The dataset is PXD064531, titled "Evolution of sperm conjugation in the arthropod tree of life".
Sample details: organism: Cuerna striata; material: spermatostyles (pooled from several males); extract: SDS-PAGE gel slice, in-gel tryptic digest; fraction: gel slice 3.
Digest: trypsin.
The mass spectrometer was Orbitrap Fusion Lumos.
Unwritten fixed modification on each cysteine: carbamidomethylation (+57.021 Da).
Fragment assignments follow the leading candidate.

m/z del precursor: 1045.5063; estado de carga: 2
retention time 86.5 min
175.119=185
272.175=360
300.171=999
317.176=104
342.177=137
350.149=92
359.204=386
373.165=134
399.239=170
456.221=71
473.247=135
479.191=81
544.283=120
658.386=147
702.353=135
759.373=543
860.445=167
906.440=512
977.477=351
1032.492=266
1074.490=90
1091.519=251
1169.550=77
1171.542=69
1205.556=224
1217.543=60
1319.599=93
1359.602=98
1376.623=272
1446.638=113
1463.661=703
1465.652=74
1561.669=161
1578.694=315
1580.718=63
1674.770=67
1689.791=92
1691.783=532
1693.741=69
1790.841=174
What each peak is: 175.12 (y1), 272.18 (a2), 300.17 (b2), 342.18 (y3-NH3), 359.20 (y3), 399.24 (b3), 456.22 (y4-NH3), 473.25 (y4), 544.28 (y5), 702.35 (y7), 759.37 (y8), 906.44 (y9), 977.48 (y10), 1074.49 (y11-NH3), 1091.52 (y11), 1205.56 (y12), 1319.60 (y13), 1359.60 (y14-NH3), 1376.62 (y14), 1446.64 (y15-NH3), 1463.66 (y15), 1561.67 (y16-NH3), 1578.69 (y16), 1691.78 (y17), 1790.84 (y18)
Peptide call: LWVLDSGNNNAFGGTANPSR
Conf.: almost certain
Next best: none
Calculated monoisotopic mass: 2088.9977 Da
Precursor error: +0.2 ppm
Share of listed intensity explained: 82%
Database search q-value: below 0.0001
Neutral mass: 2088.998 Da